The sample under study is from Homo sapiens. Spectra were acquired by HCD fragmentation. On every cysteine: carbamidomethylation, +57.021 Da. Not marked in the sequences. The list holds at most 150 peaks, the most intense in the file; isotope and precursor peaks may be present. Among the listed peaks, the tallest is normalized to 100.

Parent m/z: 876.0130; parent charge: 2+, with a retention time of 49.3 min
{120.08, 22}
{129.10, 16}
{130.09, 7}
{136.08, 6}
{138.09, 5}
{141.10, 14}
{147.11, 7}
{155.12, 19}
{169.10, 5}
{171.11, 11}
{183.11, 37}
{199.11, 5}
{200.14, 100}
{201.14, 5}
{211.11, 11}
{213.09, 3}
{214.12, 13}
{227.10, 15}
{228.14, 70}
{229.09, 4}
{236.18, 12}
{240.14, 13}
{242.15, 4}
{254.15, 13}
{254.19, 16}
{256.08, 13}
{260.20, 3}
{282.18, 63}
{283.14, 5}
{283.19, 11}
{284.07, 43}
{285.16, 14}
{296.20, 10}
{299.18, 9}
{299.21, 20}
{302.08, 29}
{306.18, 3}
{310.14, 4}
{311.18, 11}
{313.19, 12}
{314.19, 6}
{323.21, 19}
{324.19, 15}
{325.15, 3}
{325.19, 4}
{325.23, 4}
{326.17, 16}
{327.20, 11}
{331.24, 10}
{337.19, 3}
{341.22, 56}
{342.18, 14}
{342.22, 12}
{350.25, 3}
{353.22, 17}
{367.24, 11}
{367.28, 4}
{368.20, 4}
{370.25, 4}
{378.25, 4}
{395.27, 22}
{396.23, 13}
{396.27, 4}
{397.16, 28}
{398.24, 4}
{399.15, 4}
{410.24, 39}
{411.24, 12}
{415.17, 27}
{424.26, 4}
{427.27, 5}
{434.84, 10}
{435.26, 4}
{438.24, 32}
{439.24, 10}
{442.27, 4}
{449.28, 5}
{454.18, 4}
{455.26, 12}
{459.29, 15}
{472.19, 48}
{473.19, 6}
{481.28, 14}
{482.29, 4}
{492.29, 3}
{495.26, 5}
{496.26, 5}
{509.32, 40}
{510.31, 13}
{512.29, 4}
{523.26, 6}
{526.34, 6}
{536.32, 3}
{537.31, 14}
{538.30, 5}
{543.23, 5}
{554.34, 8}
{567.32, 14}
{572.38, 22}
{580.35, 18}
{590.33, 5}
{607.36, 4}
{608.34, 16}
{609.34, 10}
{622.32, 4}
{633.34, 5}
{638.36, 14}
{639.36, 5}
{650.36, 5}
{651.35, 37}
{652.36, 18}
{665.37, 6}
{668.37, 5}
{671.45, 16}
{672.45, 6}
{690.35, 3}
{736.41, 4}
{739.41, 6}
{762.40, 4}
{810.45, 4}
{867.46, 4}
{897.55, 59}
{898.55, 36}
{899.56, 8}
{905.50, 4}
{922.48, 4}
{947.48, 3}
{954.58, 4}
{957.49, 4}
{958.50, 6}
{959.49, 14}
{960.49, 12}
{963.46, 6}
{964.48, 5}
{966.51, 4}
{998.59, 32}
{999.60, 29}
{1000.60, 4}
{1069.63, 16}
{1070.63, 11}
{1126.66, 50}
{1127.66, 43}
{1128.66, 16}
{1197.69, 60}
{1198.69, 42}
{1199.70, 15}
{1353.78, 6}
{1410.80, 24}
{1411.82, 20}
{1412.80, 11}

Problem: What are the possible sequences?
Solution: NLLGGVAGATPEVLQALK (prob. 0.99)

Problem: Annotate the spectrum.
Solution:
200.14: a2+
228.14: b2+
1197.69: y12+
897.55: y8+
341.22: b3+
1126.66: y11+
1127.66: y11+ M+1
1198.69: y12+ M+1
898.55: y8+ M+1
998.59: y9+
438.24: b5-NH3+
999.60: y9+ M+1
1410.80: y15+
572.38: y5+
323.21: b3-H2O+
129.10: y1-H2O+
671.45: y6+
1128.66: y11+ M+2
608.34: b7-NH3+
326.17: PEV internal
1069.63: y10+
227.10: PE internal
1199.70: y12+ M+2
324.19: b3-NH3+
459.29: y4+
285.16: GGVA internal
537.31: b6-NH3+
567.32: PEVLQ internal
638.36: PEVLQA internal
214.12: GGV internal
342.22: b3+ M+1
313.19: LQA internal
455.26: b5+
171.11: LG internal
327.20: LGGV internal
1070.63: y10+ M+1
211.11: b2-NH3+
331.24: y3+
609.34: b7-NH3+ M+1
439.24: b5-NH3+ M+1
299.18: VAGA internal
899.56: y8+ M+2
130.09: y1-NH3+
147.11: y1+
1353.78: y14+
672.45: y6+ M+1
427.27: a5+
201.14: a2+ M+1
639.36: PEVLQA internal M+1
199.11: TP internal
736.41: b9-NH3+
398.24: b4+
442.27: y4-NH3+
607.36: b7-H2O+
370.25: a4+
242.15: LQ internal
1000.60: y9+ M+2
260.20: y2+
536.32: b6-H2O+

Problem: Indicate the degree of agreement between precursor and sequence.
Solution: The mass error is +7.2 ppm, as the calculated m/z is 876.0067.

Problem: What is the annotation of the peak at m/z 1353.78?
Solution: Ion: y14+. m/z: 1353.78. Corresponds to the last 14 residues (GVAGATPEVLQALK), charge 1+.

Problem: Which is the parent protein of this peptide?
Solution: Arylsulfatase A (ARSA, P15289), residues 440 to 457.